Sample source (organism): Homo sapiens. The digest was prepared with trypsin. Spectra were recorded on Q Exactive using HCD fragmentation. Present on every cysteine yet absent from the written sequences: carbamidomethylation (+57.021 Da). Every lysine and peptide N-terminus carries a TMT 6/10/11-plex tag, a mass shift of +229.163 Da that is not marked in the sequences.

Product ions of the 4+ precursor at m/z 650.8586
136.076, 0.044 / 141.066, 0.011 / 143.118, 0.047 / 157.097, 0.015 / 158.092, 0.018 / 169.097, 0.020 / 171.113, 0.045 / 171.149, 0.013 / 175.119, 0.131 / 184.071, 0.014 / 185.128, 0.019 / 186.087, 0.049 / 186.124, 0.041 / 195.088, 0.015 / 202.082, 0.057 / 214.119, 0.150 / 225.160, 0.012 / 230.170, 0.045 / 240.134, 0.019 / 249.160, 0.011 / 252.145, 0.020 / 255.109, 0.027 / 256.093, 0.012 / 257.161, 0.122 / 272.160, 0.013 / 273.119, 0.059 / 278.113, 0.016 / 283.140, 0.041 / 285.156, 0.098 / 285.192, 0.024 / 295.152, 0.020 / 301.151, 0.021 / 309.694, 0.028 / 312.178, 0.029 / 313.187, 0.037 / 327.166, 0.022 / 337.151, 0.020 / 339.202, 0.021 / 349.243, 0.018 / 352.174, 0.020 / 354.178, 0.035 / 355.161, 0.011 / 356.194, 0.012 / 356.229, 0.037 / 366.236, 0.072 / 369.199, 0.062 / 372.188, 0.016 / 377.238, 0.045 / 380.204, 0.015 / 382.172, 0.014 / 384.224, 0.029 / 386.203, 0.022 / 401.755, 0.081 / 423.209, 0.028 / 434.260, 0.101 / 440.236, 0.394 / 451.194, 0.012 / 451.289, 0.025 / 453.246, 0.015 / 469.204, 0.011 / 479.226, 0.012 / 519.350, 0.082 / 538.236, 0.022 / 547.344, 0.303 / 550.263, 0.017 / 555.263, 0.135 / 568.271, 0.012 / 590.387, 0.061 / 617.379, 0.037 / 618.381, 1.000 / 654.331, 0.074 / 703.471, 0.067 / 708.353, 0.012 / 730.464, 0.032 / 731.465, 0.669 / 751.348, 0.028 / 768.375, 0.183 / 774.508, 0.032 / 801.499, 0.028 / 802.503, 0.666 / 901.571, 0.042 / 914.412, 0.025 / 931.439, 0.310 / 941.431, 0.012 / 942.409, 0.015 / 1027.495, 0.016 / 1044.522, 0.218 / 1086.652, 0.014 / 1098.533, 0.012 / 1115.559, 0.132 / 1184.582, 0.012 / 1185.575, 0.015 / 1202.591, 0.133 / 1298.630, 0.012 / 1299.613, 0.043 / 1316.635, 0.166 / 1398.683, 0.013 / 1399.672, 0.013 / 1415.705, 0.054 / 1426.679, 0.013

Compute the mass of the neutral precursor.
By the relation M = (m/z − 1.00728) × 4, M is 2599.405 Da.

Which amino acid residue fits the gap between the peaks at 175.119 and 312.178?
Gap of 137.059 observed, consistent with residue mass 137.059 for histidine (H).

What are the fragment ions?
imm. Y: 136.076
internal GL-CO: 143.118
internal GV: 157.097
y1-NH3: 158.092
internal GL: 171.113
y1: 175.119
internal NS-H2O: 184.071
internal LA: 185.128
internal AGG: 186.087
internal VN-CO: 186.124
internal GH: 195.088
internal NS: 202.082
internal VN: 214.119
tag ion: 230.170
internal NSA-H2O: 255.109
internal SAL: 272.160
internal NSA: 273.119
internal YN: 278.113
internal VNS-H2O: 283.140
internal VAGG: 285.156
y2-NH3: 295.152
internal VNS: 301.151
y2: 312.178
internal VVN: 313.187
a1: 349.243
y3-NH3: 352.174
y3: 369.199
internal VNSA: 372.188
b1: 377.238
internal NSAL: 386.203
y4-NH3: 423.209
b2: 434.260
y4: 440.236
a3: 519.350
y5-NH3: 538.236
b3: 547.344
y5: 555.263
a4: 590.387
b4: 618.381
y6: 654.331
a5: 703.471
y13++: 708.353
b5: 731.465
y7-NH3: 751.348
y7: 768.375
a6: 774.508
b6: 802.503
b7: 901.571
y8-NH3: 914.412
y8: 931.439
y9-NH3: 1027.495
y9: 1044.522
b10: 1086.652
y10-NH3: 1098.533
y10: 1115.559
y11-H2O: 1184.582
y11-NH3: 1185.575
y11: 1202.591
y12-H2O: 1298.630
y12-NH3: 1299.613
y12: 1316.635
y13-NH3: 1398.683
y13: 1415.705

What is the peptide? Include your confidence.
1) FGLALAVAGGVVNSALYNVDAGHR - high

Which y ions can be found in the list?
y1, y2, y3, y4, y5, y6, y7, y8, y9, y10, y11, y12 and y13.

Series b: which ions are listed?
b1, b2, b3, b4, b5, b6, b7 and b10.

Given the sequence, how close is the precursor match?
Calc. m/z 650.8591, error -0.8 ppm.